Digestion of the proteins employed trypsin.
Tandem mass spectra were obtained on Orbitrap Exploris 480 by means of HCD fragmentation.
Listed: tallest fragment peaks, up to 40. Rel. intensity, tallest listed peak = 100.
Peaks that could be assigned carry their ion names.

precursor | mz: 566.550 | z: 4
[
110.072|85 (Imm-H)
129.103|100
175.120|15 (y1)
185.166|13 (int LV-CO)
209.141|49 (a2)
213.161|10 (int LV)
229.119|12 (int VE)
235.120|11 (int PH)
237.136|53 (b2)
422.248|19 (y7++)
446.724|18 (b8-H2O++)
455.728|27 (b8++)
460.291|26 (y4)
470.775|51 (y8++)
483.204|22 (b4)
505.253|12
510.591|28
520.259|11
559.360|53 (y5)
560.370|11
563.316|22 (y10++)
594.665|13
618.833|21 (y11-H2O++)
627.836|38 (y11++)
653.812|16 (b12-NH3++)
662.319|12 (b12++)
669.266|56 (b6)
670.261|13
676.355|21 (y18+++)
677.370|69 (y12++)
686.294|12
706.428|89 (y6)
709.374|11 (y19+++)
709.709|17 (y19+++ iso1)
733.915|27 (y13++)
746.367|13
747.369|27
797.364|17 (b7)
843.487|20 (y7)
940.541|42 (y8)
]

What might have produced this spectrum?
HVMDGEKLVEANPHFVTALR, firm, 99%

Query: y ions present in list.
y1, y4, y5, y6, y7, y8, y10, y11, y12, y13, y18 and y19.

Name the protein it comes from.
Ribonucleoside-diphosphate reductase (C3Y92_19175, A0A4P6HQG1, Solidesulfovibrio carbinolicus), residues 810 to 829.